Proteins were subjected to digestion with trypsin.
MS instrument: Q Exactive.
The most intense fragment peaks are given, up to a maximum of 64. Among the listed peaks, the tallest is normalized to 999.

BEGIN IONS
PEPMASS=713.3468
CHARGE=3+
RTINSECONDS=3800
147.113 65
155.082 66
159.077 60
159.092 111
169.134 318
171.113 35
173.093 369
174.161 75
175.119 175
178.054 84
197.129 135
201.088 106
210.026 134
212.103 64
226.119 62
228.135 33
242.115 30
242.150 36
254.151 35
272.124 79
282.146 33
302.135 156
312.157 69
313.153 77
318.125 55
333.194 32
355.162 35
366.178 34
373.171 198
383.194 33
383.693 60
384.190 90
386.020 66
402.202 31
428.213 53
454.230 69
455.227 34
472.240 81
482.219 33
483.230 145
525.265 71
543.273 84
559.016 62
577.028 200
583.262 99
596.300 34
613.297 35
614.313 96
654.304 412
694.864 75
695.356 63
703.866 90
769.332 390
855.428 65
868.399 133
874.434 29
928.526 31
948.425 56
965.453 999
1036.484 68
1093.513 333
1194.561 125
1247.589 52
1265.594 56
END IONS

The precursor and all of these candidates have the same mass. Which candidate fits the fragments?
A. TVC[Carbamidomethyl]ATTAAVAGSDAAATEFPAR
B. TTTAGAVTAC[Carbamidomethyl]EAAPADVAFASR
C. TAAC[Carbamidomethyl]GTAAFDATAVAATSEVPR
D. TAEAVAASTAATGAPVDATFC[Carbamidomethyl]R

The peptide is TAEAVAASTAATGAPVDATFC[Carbamidomethyl]R (D).

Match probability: 99%
What each peak is:
965.453,y8
654.304,y5
769.332,y6
173.093,b2
1093.513,y10
169.134,PV-CO internal
373.171,b4
175.119,y1
302.135,b3
483.230,y8++
197.129,PV internal
868.399,y7
1194.561,y11
201.088,AE internal
583.262,y4
614.313,b7
543.273,b6
472.240,b5
272.124,AEA internal
525.265,b6-H2O
454.230,b5-H2O
312.157,PVD internal
1036.484,y9
155.082,b2-H2O
855.428,b10-H2O
226.119,GAP internal
159.077,AS internal
948.425,y8-NH3
1265.594,y12
318.125,y2-NH3
1247.589,y12-H2O
242.150,AVA internal
171.113,AV internal
355.162,b4-H2O
596.300,b7-H2O
482.219,y3
383.194,APVD internal
874.434,y18-H2O++